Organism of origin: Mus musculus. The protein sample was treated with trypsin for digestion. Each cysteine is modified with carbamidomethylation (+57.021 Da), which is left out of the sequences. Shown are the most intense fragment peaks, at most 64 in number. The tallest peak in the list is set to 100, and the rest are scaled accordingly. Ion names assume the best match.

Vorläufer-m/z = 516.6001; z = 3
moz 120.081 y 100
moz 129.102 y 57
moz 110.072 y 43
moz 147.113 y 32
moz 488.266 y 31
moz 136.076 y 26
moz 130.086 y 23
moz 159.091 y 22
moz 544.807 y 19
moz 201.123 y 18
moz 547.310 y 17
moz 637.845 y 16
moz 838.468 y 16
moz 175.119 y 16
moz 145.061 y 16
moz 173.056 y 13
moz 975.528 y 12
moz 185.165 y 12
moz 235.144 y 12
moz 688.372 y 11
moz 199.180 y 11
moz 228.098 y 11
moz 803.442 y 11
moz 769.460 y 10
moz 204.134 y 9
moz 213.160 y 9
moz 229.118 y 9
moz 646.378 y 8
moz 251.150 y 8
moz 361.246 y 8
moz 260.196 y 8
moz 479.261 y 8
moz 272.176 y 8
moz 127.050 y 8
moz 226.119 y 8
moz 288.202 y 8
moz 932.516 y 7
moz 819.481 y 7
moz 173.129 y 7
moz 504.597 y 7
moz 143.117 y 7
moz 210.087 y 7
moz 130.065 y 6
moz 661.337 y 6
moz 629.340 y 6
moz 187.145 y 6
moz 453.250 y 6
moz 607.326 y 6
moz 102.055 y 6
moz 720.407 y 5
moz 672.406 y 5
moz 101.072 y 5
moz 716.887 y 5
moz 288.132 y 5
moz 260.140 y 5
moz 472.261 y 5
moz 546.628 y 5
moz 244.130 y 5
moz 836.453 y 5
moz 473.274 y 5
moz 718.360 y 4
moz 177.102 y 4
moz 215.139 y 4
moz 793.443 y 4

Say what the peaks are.
110.072 = imm H, 120.081 = imm F, 129.102 = y1-H2O, 130.086 = y1-NH3, 145.061 = a2, 147.113 = y1, 159.091 = imm W, 173.056 = b2, 187.145 = internal TL-CO, 215.139 = internal TL, 244.130 = internal DK, 251.150 = internal LH, 260.140 = internal TW-CO, 260.196 = y2, 288.132 = internal TW, 361.246 = y3, 479.261 = y8-H2O++, 488.266 = y8++, 544.807 = y9++, 629.340 = y10-NH3++, 637.845 = y10++, 688.372 = y11++, 716.887 = y12++, 838.468 = y7, 975.528 = y8

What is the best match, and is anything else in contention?
DGTWLHSDKFTLK [confident]

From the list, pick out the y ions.
y1, y2, y3, y7, y8, y9, y10, y11 and y12.

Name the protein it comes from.
Mast/stem cell growth factor receptor Kit (Kit, P05532), residues 192 to 204.

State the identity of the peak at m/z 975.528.
m/z 975.528 is y8: the last 8 residues (HSDKFTLK), charge 1+.